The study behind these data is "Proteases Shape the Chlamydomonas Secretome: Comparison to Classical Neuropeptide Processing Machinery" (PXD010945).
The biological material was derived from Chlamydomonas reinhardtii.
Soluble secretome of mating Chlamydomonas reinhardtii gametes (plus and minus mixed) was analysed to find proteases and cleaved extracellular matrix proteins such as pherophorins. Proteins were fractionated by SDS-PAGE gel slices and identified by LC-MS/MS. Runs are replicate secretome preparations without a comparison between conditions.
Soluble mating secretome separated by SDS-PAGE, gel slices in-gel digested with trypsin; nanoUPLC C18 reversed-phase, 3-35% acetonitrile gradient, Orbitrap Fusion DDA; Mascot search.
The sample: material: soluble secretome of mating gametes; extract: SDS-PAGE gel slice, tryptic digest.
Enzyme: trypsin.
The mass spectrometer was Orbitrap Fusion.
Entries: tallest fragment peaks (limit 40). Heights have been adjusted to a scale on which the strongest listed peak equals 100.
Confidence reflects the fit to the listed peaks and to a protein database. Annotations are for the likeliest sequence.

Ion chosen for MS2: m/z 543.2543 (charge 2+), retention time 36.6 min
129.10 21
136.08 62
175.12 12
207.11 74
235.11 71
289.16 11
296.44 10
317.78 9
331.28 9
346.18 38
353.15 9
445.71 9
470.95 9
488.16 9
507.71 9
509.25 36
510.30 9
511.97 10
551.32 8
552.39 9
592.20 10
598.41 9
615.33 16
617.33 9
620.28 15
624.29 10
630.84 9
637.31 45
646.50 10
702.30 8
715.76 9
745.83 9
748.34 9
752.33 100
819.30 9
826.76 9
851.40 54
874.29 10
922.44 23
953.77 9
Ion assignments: 175.12: y1, 289.16: y3, 346.18: y4, 509.25: y5, 637.31: y6, 752.33: y7, 851.40: y8, 922.44: y9, 235.11: b2, 620.28: y6-17, 207.11: a2, 136.08: Y immonium
What it could be:
  YAVDQYGGGR, probability 0.99
PTMs: none
Elemental formula: C47H68N14O16
Mass error: +0.3 ppm
Source protein: 1,4-alpha-glucan branching enzyme (CHLRE_08g373450v5, A0A2K3DHJ2)
Species: Chlamydomonas reinhardtii
Neutral mass: 1084.494 Da
Residues whose order the peaks leave open: none